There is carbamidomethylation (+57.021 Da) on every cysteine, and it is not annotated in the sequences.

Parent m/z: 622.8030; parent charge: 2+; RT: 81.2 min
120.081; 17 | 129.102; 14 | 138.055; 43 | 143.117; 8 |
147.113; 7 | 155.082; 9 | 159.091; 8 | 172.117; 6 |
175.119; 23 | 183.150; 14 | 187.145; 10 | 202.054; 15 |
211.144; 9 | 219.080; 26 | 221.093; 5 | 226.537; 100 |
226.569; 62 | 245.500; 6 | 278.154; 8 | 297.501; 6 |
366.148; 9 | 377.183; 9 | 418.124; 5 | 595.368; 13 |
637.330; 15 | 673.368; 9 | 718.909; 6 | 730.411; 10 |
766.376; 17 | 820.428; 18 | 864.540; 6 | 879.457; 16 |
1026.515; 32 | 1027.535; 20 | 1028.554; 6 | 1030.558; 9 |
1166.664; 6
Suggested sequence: AM(+15.99)FLEFLSDR
Probability: 75%
Runners-up: AM(+15.99)FIEFLSDR (confidence 25%)
Observed mass: 1243.591 Da
Ions assigned for the leading candidate: y8 (1026.515), b2 (219.080), y1 (175.119), immonium F (120.081), y6 (766.376), y7 (879.457), y5 (637.330), b3 (366.148), b2-CH4SO (155.082), y3 (377.183)

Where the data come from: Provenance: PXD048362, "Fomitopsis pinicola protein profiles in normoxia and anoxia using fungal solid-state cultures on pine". Sample: Fomitopsis pinicola. For digestion, trypsin was used. Instrument = Orbitrap Exploris 480.